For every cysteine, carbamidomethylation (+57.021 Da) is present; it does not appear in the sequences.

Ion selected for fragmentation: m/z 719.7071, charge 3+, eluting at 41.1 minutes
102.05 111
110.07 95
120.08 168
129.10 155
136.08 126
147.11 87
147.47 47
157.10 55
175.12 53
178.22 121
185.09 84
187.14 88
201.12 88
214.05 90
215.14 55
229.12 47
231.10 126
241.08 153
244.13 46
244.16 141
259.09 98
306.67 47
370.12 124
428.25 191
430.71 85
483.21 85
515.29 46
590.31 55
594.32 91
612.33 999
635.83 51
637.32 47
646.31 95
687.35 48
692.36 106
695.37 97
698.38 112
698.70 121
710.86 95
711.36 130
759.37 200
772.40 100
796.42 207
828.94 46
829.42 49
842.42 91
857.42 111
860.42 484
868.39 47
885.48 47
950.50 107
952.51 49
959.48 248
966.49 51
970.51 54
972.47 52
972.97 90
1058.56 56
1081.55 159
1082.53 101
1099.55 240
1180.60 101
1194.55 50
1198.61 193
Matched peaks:
147.11 y1 +K
244.16 y2 +P
428.25 y4 +PS
515.29 y5 +S
612.33 y6 +P
306.67 y6 2+
759.37 y7 +M[Oxidation]
860.42 y8 +T
430.71 y8 2+
959.48 y9 +V
1058.56 y10 +V
772.40 y14 2+
828.94 y15 2+ +I
885.48 y16 2+ +L
259.09 b2 +EE
857.42 b7
970.51 b8 +L
1099.55 b9 +E
1198.61 b10 +V
129.10 y1-H2O
157.10 y3-H2O 2+
695.37 y7-CH4SO
796.42 y8-CH4SO
842.42 y8-H2O
241.08 b2-H2O
370.12 b3-H2O
483.21 b4-H2O
952.51 b8-H2O
1081.55 b9-H2O
1082.53 b9-NH3
1180.60 b10-H2O
102.05 a1
231.10 a2
829.42 a7
698.38 prec-CH4SO 3+
185.09 internal PS
201.12 internal VT
229.12 internal ID
244.13 internal DK
698.70 prec-CH4SO 3+ M+1
Candidate peptides:
1) EEELIDKLEVVTM[Oxidation]PSPSPK | secure, 99%
Intensity explained: 74%
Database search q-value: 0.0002
Order not shown by the fragments: D6-K7, P16-S17

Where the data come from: Sample details: run type: standard; material: synthetic tryptic peptide pool. MS2 spectra: HCD, acquired on Orbitrap Fusion ETD. Source: synthetic peptides.